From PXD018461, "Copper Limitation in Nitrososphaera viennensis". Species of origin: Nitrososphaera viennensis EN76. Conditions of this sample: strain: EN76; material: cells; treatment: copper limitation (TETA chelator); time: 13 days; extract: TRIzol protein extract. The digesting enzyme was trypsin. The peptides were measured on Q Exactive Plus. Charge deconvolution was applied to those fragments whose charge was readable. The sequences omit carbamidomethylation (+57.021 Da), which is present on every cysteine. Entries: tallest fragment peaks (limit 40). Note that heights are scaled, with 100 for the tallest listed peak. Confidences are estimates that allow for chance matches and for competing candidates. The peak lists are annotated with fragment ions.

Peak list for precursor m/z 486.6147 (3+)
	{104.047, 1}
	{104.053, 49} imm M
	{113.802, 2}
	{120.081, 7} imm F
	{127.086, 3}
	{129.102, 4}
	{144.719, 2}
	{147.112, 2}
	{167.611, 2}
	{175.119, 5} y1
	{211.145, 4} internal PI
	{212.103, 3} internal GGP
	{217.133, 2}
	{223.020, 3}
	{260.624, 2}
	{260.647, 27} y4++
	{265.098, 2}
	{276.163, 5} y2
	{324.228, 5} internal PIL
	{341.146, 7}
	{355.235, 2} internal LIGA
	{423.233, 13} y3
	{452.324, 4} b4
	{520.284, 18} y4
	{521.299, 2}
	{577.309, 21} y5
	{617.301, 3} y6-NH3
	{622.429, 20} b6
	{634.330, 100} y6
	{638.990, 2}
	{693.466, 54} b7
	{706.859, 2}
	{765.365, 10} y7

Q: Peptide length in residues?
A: Its length is 14 residues.

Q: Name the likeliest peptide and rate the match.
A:
1. KPILIGAMGGPFTR, almost certain

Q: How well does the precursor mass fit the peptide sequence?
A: The deviation from the calculated m/z of 486.6148 is -0.1 ppm.

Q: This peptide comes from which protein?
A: CoA-binding protein (NVIE_003120, A0A060HMT2), residues 656 to 669.

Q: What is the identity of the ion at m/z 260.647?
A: The peak at m/z 260.647 is assigned to y4++, which represents the last 4 residues (PFTR), charge 2+.